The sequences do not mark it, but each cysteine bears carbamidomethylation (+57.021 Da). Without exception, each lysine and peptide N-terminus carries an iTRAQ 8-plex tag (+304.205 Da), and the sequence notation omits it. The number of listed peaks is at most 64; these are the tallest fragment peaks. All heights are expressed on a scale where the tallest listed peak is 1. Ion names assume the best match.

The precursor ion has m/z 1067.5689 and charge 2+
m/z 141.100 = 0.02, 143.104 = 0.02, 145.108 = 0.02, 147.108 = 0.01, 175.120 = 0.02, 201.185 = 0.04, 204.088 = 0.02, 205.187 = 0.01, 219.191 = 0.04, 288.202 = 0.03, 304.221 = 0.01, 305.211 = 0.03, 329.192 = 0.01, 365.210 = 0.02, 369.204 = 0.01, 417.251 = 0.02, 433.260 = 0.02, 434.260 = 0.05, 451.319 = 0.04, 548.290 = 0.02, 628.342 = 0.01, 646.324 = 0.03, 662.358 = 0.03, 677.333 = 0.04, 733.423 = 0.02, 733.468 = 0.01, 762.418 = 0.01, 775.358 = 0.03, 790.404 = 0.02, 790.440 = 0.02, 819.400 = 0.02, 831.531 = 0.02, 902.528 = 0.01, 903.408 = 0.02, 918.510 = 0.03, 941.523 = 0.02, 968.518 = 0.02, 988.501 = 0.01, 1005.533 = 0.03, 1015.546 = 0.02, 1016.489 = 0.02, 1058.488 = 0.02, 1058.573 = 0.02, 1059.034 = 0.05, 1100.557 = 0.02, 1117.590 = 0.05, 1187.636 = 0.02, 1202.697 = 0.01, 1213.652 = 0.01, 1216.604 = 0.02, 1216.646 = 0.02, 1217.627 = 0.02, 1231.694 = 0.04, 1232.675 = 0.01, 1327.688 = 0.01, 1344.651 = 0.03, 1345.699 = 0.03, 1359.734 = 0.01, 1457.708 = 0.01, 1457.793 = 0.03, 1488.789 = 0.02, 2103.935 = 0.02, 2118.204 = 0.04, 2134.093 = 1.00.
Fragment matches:
175.120 → y1 +R
288.202 → y2 +L
417.251 → y3 +E
646.324 → y5 +ND
775.358 → y6 +E
903.408 → y7 +Q
1016.489 → y8 +I
1216.604 → y10 +SI
1344.651 → y11 +Q
434.260 → b1 +E
548.290 → b2 +N
677.333 → b3 +E
790.440 → b4 +L
1005.533 → b6 +QS
1231.694 → b8 +II
1359.734 → b9 +Q
1488.789 → b10 +E
988.501 → b6-NH3
1213.652 → b8-H2O
1059.034 → parent-NH3 2+
2134.093 → parent
305.211 → tag ion
Putative peptide: ENELQSIIQENDELR
Probability correct: 0.99
PTMs: only the fixed ones | Chemical formula: C82[13C]7H148N25[15N]O34 | Calculated mass: 2133.0856 Da | Bonds covered: 13 of 14 | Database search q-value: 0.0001 | Order not shown by the fragments: N11-D12

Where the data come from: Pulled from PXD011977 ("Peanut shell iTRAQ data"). The origin of the sample is Arachis hypogaea. Digested with trypsin. MS used: TripleTOF 5600.